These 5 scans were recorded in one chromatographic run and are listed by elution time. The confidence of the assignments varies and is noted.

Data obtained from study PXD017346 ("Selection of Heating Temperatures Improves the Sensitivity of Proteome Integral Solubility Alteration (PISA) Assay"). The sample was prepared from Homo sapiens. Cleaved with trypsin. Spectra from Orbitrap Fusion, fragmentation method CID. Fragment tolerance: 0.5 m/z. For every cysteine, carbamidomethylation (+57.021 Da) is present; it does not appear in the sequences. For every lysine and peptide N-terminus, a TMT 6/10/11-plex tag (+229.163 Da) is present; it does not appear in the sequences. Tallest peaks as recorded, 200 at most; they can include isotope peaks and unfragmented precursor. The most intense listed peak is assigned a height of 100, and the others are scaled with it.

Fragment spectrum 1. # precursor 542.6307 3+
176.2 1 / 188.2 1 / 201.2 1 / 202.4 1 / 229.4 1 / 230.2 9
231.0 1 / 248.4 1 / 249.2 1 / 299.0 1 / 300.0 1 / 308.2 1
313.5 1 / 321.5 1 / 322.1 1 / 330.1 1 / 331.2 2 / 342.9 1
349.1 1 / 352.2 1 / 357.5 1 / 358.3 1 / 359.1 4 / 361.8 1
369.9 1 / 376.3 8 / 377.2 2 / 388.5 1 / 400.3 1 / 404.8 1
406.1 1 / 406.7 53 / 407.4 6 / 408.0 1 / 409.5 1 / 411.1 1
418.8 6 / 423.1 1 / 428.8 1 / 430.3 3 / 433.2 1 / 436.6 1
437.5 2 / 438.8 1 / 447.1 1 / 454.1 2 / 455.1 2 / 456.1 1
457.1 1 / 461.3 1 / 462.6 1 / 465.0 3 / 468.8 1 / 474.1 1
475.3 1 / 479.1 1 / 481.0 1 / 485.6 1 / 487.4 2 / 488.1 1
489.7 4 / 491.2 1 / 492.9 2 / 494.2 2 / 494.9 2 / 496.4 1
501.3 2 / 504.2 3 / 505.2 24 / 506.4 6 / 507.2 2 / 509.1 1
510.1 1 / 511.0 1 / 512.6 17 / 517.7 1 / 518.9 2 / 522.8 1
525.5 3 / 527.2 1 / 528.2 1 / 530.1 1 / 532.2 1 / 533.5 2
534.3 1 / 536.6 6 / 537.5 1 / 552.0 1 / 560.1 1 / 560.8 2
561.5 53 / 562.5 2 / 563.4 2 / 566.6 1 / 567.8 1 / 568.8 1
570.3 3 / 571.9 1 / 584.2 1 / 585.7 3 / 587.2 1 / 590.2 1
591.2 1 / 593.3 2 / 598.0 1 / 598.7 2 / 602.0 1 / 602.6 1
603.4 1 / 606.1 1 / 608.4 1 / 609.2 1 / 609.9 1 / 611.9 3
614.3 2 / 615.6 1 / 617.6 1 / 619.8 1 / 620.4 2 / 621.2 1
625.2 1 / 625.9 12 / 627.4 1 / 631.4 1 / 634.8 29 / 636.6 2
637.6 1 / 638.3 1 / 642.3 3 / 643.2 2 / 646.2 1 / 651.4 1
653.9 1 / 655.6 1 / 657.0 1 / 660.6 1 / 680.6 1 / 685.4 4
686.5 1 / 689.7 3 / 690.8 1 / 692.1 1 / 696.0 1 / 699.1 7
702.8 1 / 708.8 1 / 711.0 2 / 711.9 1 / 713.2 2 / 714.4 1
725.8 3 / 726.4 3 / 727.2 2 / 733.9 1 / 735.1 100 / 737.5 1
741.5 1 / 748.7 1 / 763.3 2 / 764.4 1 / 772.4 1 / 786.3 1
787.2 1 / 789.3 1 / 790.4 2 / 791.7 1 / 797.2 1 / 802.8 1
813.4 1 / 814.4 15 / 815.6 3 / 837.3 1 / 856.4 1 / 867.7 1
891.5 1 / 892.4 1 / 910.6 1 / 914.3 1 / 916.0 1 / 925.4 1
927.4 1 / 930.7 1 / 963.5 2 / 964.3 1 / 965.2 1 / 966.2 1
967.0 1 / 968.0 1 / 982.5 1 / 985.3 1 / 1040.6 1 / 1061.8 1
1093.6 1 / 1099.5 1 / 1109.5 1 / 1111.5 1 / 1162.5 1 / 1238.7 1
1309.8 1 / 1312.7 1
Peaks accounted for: 376.3 y1+, 505.2 y2+, 642.3 y3+, 406.7 y5++, 634.8 y10++, 359.1 b1+, 430.3 b2+, 501.3 b3+, 685.4 b5+, 814.4 b6+, 561.5 b9++, 625.9 b10++, 536.6 parent-H2O+++, 377.2 y1+ isotope, 686.5 b5+ isotope, 815.6 b6+ isotope
Rank 1: EAALAEVADEK and a sodium ion in place of a proton (+21.982 Da), position not fixed by the fragments - 0.90
Organism: Homo sapiens

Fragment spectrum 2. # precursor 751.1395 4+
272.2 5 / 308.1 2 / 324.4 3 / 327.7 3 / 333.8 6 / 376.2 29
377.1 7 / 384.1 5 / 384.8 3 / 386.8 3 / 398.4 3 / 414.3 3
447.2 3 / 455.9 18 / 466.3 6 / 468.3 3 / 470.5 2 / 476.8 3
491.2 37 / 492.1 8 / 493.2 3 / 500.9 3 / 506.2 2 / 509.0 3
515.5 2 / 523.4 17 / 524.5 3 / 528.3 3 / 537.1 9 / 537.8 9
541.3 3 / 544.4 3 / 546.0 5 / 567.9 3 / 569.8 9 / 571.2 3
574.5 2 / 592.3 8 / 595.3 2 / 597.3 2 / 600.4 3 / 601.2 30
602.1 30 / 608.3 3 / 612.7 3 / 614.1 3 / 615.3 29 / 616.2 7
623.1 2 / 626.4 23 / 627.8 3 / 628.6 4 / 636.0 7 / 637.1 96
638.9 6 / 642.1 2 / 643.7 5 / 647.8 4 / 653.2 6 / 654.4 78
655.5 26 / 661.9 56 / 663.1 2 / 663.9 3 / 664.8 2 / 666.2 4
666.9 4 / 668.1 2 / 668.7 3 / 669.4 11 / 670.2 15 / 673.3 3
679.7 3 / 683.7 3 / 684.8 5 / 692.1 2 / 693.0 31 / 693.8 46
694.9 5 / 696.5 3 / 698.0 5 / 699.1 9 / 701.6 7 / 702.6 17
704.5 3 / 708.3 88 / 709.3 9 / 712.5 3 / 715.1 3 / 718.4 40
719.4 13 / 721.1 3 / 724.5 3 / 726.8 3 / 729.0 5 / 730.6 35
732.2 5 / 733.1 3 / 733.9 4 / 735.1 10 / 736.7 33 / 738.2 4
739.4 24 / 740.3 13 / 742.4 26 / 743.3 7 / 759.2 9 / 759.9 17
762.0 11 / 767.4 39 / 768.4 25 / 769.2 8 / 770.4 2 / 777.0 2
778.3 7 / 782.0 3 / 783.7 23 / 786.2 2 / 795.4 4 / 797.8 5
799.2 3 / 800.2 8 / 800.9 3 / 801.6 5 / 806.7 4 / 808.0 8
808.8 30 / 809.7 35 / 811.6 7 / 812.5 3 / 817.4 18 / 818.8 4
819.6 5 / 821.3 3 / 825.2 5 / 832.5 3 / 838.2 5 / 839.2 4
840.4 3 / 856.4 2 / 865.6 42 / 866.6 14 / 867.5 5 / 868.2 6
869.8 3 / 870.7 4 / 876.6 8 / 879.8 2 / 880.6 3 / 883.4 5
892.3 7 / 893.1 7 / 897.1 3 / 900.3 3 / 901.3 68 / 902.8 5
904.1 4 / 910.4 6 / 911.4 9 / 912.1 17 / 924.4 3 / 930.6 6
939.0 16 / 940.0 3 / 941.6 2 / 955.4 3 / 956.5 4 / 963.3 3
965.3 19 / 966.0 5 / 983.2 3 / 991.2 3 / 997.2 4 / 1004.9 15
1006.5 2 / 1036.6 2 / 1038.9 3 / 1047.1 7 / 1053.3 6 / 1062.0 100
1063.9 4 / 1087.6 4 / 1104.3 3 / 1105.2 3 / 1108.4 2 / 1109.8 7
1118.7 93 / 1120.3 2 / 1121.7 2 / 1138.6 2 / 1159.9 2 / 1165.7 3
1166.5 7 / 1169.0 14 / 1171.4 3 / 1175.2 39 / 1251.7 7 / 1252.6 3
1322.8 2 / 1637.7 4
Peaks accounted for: 376.2 y1+, 491.2 y2+, 654.4 y3+, 767.4 y4+, 759.2 y10++, 808.8 y11++, 865.6 y12++, 901.3 y13++, 965.3 y14++, 1169.0 y17++, 466.3 b2+, 795.4 b5+, 910.4 b6+, 455.9 b6++, 537.1 b7++, 601.2 b8++, 693.8 b10++, 911.4 b14++, 1004.9 b15++, 377.1 y1+ isotope, 492.1 y2+ isotope, 655.5 y3+ isotope, 768.4 y4+ isotope
Rank 1: VHTVEDYQAIVDAEWNILYDK with a sodium ion in place of a proton (+21.982 Da); the site is not settled - 0.90
Organism: Homo sapiens

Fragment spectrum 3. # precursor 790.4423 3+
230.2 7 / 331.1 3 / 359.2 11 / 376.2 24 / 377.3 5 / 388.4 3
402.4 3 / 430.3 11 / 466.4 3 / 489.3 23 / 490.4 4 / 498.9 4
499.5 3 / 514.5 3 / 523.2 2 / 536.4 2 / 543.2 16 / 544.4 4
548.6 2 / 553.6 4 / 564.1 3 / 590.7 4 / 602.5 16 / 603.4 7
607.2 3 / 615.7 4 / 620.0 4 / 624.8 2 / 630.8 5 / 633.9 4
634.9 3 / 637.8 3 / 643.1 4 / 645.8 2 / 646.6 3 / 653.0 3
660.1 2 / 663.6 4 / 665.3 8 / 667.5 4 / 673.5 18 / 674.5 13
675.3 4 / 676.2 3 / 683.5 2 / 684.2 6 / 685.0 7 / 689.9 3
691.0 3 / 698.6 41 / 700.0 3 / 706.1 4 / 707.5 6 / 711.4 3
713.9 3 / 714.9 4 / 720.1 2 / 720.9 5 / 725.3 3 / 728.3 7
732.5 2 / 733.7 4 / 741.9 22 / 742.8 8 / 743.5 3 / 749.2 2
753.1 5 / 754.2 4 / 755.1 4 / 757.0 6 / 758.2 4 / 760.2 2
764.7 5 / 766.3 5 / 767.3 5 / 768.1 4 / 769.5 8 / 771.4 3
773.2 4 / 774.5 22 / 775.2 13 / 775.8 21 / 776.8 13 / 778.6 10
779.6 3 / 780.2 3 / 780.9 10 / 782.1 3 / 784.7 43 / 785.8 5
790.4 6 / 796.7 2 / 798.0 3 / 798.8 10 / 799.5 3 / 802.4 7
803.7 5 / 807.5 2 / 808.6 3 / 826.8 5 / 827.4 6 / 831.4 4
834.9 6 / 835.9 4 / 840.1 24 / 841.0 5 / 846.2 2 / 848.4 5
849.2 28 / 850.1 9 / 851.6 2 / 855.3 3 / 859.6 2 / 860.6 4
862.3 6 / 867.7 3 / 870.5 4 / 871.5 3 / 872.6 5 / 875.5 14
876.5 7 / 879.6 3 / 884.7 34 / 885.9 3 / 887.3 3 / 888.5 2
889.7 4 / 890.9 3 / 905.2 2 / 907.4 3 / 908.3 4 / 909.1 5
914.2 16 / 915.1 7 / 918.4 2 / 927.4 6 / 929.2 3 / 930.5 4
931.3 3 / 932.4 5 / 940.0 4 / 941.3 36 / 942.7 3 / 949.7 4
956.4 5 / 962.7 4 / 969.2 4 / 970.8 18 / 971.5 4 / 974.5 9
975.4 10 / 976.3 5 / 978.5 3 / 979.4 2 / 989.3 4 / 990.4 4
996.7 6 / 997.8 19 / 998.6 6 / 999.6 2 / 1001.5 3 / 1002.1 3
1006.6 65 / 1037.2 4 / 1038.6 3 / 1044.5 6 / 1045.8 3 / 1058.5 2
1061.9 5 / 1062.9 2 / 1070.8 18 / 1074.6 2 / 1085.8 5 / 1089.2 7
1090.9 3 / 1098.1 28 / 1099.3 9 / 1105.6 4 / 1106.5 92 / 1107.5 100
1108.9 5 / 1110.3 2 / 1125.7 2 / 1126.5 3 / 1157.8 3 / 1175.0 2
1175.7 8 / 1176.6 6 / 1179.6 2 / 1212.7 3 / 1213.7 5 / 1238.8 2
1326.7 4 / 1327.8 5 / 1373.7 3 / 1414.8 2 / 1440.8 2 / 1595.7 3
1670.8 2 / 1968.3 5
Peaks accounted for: 376.2 y1+, 489.3 y2+, 602.5 y3+, 673.5 y4+, 774.5 y5+, 974.5 y7+, 1125.7 y8+, 1212.7 y9+, 1326.7 y10+, 914.2 y14++, 970.8 y15++, 359.2 b1+, 430.3 b2+, 543.2 b3+, 802.4 b5+, 930.5 b6+, 698.6 b10++, 741.9 b11++, 1595.7 b12+, 798.8 b12++, 849.2 b13++, 884.7 b14++, 941.3 b15++, 997.8 b16++, 875.5 b14-H2O++, 775.8 y12-H2O++ or y12-NH3++, 840.1 b13-H2O++ or y13-NH3++, 377.3 y1+ isotope, 490.4 y2+ isotope, 544.4 b3+ isotope, 603.4 y3+ isotope
Rank 1: EALMQQLNSESLTALLK and a sodium ion in place of a proton (+21.982 Da), position not fixed by the fragments - 0.90
Organism: Homo sapiens

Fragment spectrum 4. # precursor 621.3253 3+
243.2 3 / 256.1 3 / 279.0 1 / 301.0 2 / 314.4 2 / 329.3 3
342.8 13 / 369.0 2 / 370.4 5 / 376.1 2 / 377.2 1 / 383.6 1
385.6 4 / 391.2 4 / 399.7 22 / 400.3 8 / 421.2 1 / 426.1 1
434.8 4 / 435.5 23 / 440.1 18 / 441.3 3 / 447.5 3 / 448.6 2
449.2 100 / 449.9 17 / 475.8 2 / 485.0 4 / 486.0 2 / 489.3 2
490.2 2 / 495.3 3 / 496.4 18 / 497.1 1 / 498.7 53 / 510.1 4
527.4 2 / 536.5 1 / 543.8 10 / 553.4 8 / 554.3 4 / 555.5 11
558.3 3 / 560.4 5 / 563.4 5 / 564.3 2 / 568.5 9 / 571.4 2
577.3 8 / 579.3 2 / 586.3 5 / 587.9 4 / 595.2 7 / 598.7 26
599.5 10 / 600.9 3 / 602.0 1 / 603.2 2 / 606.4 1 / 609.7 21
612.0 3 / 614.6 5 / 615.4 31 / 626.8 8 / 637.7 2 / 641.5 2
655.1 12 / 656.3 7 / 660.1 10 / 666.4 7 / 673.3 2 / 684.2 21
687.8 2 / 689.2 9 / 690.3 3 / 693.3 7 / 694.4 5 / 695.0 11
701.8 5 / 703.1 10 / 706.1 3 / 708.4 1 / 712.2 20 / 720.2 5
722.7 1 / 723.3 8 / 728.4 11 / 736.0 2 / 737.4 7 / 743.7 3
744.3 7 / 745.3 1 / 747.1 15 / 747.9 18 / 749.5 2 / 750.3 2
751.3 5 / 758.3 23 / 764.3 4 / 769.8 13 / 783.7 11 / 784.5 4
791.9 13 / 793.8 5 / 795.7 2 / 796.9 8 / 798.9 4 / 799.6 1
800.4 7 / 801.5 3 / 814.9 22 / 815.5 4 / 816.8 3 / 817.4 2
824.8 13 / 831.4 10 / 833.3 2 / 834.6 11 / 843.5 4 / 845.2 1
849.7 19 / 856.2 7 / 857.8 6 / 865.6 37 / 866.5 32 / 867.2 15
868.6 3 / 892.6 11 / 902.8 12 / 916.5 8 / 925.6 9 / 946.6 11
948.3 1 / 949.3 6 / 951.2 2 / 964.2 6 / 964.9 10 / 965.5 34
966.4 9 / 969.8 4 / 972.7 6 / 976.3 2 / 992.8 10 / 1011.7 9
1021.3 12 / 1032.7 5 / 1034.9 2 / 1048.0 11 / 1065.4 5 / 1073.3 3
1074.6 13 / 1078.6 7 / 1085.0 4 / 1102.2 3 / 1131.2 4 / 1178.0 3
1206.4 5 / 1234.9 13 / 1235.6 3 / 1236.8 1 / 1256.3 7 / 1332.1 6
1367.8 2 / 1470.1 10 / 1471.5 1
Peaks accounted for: nothing assigned
Rank 1: no reliable match

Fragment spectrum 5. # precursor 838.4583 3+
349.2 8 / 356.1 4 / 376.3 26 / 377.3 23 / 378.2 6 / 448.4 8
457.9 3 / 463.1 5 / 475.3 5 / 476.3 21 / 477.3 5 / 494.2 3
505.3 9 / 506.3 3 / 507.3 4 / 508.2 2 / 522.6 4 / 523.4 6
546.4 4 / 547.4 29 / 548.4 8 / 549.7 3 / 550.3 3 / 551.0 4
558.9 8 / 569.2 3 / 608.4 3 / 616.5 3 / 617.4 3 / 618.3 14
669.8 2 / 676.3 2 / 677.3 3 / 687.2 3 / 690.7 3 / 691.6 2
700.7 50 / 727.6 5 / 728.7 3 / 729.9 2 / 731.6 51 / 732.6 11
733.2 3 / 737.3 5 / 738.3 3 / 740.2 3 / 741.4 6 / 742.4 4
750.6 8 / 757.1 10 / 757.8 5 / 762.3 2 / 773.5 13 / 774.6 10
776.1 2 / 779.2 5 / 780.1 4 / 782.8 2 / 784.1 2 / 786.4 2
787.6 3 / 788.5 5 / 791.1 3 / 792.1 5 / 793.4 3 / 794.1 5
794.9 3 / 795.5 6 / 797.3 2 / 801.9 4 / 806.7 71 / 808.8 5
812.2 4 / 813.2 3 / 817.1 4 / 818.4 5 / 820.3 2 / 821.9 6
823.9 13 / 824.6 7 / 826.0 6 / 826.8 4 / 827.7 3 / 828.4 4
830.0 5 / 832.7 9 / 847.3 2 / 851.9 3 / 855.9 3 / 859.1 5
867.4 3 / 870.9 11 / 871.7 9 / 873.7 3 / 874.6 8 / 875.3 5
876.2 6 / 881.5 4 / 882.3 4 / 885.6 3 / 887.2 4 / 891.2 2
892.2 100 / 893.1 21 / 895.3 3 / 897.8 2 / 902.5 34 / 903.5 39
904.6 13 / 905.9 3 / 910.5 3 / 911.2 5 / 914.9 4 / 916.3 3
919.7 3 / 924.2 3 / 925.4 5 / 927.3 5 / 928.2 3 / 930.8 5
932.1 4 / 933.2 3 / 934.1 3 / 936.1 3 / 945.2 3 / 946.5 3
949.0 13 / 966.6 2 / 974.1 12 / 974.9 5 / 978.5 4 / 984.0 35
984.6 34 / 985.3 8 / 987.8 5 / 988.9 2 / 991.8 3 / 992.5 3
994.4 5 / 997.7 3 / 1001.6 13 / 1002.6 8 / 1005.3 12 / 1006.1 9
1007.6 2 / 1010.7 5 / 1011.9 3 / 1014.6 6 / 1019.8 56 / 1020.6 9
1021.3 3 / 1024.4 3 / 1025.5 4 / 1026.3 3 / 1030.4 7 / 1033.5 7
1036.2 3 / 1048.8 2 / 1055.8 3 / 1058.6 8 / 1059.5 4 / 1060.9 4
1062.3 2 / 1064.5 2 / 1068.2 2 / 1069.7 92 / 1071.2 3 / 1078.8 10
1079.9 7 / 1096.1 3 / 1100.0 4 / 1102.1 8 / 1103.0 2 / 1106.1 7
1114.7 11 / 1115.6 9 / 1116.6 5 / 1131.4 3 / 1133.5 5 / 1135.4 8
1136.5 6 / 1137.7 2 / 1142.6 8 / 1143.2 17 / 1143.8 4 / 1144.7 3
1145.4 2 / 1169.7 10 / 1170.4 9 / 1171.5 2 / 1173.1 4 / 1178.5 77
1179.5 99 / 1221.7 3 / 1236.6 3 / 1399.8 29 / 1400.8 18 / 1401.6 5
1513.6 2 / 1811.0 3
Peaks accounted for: 376.3 y1+, 505.3 y2+, 618.3 y3+, 731.6 y4+, 1399.8 y10+, 700.7 y10++, 757.1 y11++, 806.7 y12++, 870.9 y13++, 984.0 y15++, 1019.8 y16++, 476.3 b2+, 547.4 b3+, 773.5 b5+, 902.5 b6+, 1001.6 b7+, 1114.7 b8+, 823.9 b13++, 892.2 b14++, 1005.3 b16++, 448.4 a2+, 874.6 a6+, 832.7 parent-H2O+++, 477.3 b2+ isotope, 506.3 y2+ isotope, 548.4 b3+ isotope, 732.6 y4+ isotope, 1002.6 b7+ isotope, 1115.6 b8+ isotope, 1400.8 y10+ isotope
Rank 1: FVAPEEVLPFTEGDILEK + a sodium ion in place of a proton (+21.982 Da) (site open) - 0.90
Organism: Homo sapiens